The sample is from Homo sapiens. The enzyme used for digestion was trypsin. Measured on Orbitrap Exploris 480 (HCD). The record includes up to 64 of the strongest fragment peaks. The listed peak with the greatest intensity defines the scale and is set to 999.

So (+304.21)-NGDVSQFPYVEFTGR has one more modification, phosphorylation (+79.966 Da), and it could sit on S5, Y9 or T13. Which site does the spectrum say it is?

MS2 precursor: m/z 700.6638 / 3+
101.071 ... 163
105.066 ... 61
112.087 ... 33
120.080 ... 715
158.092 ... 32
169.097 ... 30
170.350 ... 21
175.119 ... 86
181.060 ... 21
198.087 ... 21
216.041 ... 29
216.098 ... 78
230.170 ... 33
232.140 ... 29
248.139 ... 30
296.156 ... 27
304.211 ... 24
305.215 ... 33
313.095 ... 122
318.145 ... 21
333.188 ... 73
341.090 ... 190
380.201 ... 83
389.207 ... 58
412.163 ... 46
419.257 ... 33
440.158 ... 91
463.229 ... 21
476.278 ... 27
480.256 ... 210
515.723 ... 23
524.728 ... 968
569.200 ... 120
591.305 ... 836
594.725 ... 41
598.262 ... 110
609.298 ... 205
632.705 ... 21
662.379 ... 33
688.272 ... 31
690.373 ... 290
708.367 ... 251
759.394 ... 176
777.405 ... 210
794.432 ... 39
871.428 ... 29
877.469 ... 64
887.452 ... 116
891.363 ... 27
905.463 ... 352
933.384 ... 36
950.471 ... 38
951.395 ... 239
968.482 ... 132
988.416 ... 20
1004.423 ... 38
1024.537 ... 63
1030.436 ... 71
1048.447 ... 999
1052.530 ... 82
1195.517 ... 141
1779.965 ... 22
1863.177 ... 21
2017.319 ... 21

Site assignment: Y9 ((+304.21)-NGDVSQFPY(+79.97)VEFTGR). What is seen for y(8)++ at 524.728, b(6) at 905.463 and y(8) at 1048.447 fits Y9 and does not fit S5. The observation of y(4) at 480.256, y(5) at 609.298 and y(6) at 708.367 is consistent with Y9 and inconsistent with T13.

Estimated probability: 0.99
Fragment ions:
imm. Q	101.071
imm. R-NH3	112.087
imm. F	120.080
y(1)-NH3	158.092
y(1)	175.119
internal SQ-H2O	198.087
imm. Y(ph)	216.041
internal SQ	216.098
y(2)	232.140
intact tag	305.215
internal PY(+79.97)-CO	313.095
y(3)	333.188
internal PY(+79.97)	341.090
b(1)	419.257
internal PY(+79.97)V	440.158
y(4)-NH3	463.229
b(2)	476.278
y(4)	480.256
y(8)-H2O++	515.723
y(8)++	524.728
internal PY(+79.97)VE	569.200
b(3)	591.305
y(9)++	598.262
y(5)	609.298
a(4)	662.379
b(4)	690.373
y(6)	708.367
b(5)-H2O	759.394
b(5)	777.405
a(6)	877.469
b(6)-H2O	887.452
b(6)	905.463
y(7)-H2O	933.384
y(7)	951.395
a(7)	1024.537
y(8)-H2O	1030.436
y(8)	1048.447
b(7)	1052.530
y(9)	1195.517